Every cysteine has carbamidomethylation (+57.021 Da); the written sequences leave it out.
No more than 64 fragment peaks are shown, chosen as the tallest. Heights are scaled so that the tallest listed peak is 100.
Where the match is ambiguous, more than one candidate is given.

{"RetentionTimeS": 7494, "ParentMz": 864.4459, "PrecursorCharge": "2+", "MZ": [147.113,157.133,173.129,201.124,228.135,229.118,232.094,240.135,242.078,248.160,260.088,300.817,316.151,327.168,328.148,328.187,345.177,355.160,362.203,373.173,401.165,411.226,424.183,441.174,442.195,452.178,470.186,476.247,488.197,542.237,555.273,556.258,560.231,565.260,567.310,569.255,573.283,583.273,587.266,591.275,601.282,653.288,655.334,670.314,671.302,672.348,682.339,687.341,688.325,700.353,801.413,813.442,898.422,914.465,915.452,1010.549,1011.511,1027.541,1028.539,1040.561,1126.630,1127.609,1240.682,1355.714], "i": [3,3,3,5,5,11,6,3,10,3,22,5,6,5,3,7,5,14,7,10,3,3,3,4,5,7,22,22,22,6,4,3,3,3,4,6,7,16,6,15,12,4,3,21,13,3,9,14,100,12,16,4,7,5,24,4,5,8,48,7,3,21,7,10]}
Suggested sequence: DGSIDLVINLPN[+0.9840]NNTK, probability 0.80 / DGSIDLVINLPNN[+0.9840]NTK, probability 0.20
The doubt is over which residue is modified.
Protein match: Carbamoyl-phosphate synthase [ammonia], mitochondrial (Cps1, P07756) | Location: 1429-1444 | Taxon: Rattus norvegicus | Measured neutral mass: 1726.877 Da
Assignments for the leading candidate:
147.113  y1
173.129  int(SI-CO)
201.124  int(SI)
228.135  int(IN)
229.118  int(ID)
232.094  a3
242.078  b3-H2O
248.160  y2
260.088  b3
316.151  int(SID)
328.187  int(DLV)
345.177  y3-NH3
355.160  b4-H2O
362.203  y3
373.173  b4
441.174  int(PN[+0.9840]NN)
470.186  b5-H2O
476.247  y4
488.197  b5
583.273  b6-H2O
591.275  y5
601.282  b6
670.314  y6-H2O
671.302  y6-NH3
682.339  b7-H2O
688.325  y6
700.353  b7
801.413  y7
813.442  b8
898.422  y8-NH3
915.452  y8
1011.511  y9-NH3
1028.539  y9
1040.561  b10
1127.609  y10
1240.682  y11
1355.714  y12

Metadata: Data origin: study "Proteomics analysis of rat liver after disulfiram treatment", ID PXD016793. The sample was taken from Rattus norvegicus. Digestion was done with trypsin. Instrument: Q Exactive, HCD.